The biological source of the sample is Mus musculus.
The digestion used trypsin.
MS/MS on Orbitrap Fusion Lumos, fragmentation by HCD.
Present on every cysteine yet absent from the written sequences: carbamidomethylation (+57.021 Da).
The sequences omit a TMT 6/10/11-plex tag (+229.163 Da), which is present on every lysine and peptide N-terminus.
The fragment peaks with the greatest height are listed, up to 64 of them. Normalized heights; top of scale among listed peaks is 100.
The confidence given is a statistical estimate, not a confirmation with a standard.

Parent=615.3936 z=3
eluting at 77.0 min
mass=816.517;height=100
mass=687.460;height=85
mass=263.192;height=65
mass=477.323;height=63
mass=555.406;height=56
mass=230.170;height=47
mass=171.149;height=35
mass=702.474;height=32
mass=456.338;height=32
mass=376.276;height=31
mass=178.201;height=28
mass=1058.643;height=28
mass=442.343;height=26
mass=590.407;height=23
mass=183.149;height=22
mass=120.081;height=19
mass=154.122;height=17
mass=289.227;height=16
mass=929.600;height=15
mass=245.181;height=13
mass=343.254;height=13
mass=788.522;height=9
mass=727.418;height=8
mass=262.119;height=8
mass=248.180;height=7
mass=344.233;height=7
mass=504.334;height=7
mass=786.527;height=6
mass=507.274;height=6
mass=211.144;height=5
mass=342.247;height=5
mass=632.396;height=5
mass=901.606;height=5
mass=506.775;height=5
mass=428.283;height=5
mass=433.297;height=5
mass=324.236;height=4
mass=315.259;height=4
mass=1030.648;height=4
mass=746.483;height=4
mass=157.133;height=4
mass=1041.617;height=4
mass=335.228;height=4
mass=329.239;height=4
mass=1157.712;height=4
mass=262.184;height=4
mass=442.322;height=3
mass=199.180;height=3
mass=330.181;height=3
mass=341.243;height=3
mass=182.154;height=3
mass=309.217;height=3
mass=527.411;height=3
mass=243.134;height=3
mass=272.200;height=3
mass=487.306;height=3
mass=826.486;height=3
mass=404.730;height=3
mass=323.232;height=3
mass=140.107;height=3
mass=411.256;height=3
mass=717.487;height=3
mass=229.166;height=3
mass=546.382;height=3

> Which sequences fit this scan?
  ILVFNIEVPITK 0.99

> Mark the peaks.
376.276 → y(1)
477.323 → y(2)
590.407 → y(3)
687.460 → y(4)
344.233 → y(4)++
786.527 → y(5)
343.254 → b(1)
456.338 → b(2)
555.406 → b(3)
702.474 → b(4)
816.517 → b(5)
929.600 → b(6)
1058.643 → b(7)
1157.712 → b(8)
335.228 → y(4)-H2O++
1041.617 → b(7)-NH3
315.259 → a(1)
527.411 → a(3)
788.522 → a(5)
901.606 → a(6)
1030.648 → a(7)
183.149 → int PI-CO
211.144 → int PI
243.134 → int IE
262.119 → int FN
120.081 → imm. F
230.170 → cleaved tag